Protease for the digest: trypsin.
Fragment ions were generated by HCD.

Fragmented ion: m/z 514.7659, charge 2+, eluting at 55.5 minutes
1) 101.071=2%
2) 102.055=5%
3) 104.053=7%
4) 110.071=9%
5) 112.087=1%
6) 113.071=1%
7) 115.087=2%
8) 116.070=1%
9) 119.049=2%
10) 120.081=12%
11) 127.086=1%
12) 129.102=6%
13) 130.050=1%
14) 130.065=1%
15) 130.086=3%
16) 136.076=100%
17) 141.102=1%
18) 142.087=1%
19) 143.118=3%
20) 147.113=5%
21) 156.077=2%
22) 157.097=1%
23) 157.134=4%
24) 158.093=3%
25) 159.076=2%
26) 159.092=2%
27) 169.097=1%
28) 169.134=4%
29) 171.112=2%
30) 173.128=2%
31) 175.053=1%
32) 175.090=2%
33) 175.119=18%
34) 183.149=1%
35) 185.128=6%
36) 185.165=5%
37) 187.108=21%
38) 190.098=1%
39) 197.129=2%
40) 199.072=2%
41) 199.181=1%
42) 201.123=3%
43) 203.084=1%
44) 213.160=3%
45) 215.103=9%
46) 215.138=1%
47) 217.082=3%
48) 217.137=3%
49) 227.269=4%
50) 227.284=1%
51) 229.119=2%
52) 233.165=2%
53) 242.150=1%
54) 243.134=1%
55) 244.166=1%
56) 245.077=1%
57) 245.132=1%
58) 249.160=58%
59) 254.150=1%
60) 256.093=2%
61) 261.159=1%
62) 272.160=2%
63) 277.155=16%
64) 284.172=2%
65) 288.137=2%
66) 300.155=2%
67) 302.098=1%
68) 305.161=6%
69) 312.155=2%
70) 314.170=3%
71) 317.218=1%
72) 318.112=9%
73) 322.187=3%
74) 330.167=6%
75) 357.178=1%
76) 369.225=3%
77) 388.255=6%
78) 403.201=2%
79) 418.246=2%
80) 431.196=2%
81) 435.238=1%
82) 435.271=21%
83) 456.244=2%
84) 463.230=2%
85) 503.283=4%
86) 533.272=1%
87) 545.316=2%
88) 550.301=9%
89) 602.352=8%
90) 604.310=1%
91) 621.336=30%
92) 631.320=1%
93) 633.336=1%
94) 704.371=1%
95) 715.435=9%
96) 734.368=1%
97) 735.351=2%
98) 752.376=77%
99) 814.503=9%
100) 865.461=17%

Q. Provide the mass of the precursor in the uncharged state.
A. From (m/z − 1.00728) × 2 we get 1027.517 Da.

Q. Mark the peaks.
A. 175.119 is y1, 322.187 is y2, 435.271 is y3, 550.301 is y4, 621.336 is y5, 752.376 is y6, 865.461 is y7, 277.155 is b2, 158.093 is y1-NH3, 305.161 is y2-NH3, 418.246 is y3-NH3, 533.272 is y4-NH3, 604.310 is y5-NH3, 734.368 is y6-H2O, 735.351 is y6-NH3, 249.160 is a2, 175.090 is internal MA-CO, 201.123 is internal DL-CO, 203.084 is internal MA, 217.137 is internal LM-CO, 229.119 is internal DL, 233.165 is internal LF-CO, 245.132 is internal LM, 261.159 is internal LF, 300.155 is internal ADL, 318.112 is internal MAD, 431.196 is internal LMAD, 104.053 is imm M, 112.087 is imm R-NH3, 120.081 is imm F, 136.076 is imm Y

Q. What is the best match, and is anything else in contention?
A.
1. YLMADLFR (0.99)

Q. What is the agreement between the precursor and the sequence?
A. The calculated value is m/z 514.7653, and the resulting error is +1.1 ppm.

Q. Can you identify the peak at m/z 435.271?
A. Ion: y3. m/z: 435.271. Corresponds to the last 3 residues (LFR), charge 1+.